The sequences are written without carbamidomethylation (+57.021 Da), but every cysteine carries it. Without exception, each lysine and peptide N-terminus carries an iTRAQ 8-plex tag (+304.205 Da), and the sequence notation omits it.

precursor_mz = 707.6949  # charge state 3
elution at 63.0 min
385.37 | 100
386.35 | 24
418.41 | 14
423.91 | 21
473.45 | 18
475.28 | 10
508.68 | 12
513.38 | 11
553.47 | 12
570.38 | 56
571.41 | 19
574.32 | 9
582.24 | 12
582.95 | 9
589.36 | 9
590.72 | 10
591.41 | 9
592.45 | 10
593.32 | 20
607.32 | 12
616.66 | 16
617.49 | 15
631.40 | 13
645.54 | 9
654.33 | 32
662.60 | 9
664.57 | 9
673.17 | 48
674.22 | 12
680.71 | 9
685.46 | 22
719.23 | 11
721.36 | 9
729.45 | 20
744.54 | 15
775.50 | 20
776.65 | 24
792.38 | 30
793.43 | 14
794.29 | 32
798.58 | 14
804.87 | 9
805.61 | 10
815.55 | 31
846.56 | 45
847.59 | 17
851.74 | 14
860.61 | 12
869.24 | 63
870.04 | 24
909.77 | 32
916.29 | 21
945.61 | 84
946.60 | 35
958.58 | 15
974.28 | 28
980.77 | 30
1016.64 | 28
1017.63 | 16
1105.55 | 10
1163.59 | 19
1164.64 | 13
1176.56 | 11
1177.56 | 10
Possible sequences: {"LNDQAVAM(ox)CLDGQPLR": "99%"}
Modified residues: oxidation on M8 | Monoisotopic mass: 2120.0661 Da | Error: -1.5 ppm | Matched intensity: 54% | Residues the ladder does not order: N2-Q4, P14-L15
Identified fragments: 385.37 = y3, 386.35 = y3 iso1, 418.41 = b1, 513.38 = y4, 570.38 = y5, 571.41 = y5 iso1, 662.60 = b9(2+), 685.46 = y6, 719.23 = b10(2+), 775.50 = b4, 776.65 = b11(2+), 798.58 = y7, 804.87 = b12(2+), 846.56 = b5, 847.59 = b5 iso1, 869.24 = b13(2+), 945.61 = b6, 946.60 = b6 iso1, 958.58 = y8, 974.28 = b15(2+), 1016.64 = b7, 1017.63 = b7 iso1, 1105.55 = y9, 1163.59 = b8, 1164.64 = b8 iso1, 1176.56 = y10, 1177.56 = y10 iso1

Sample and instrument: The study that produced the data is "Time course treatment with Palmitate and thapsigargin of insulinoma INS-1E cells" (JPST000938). The sample analysed here came from Rattus rattus. Recorded for this sample: material: INS-1E insulinoma cells; strain: INS-1E. The protein sample was treated with trypsin for digestion. The mass spectrometer used was LTQ Orbitrap Velos, with CID as the fragmentation method. MS2 resolution: low (0.5 m/z tolerance).